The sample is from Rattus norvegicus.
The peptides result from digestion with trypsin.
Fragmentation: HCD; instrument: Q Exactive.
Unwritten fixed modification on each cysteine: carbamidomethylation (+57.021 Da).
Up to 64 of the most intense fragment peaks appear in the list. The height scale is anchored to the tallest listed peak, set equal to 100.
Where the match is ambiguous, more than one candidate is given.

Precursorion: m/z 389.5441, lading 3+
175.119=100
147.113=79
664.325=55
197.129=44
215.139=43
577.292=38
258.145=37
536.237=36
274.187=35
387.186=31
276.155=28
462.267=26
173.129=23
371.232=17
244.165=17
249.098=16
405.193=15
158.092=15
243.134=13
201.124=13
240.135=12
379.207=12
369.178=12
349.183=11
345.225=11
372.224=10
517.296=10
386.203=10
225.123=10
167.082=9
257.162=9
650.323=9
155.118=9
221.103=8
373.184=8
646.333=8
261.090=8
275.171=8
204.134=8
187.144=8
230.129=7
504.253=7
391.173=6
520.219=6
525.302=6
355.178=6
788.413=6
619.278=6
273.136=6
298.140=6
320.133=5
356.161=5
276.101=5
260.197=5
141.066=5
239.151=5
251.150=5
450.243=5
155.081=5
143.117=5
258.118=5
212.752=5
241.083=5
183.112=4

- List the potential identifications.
  LQHAAELEQK
How sure: near certain

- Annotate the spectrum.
  y1: 147.113
y2-NH3: 258.145
y3-NH3: 387.186
b3: 379.207
y4: 517.296
y3-H2O: 386.203
b2-NH3: 225.123
y2-H2O: 257.162
b6: 650.323
y5: 646.333
y2: 275.171
b5-NH3: 504.253
y7: 788.413
b4: 450.243

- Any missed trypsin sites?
  Zero.

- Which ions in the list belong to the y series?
  y1, y2, y4, y5 and y7.

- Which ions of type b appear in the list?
  b3, b4 and b6.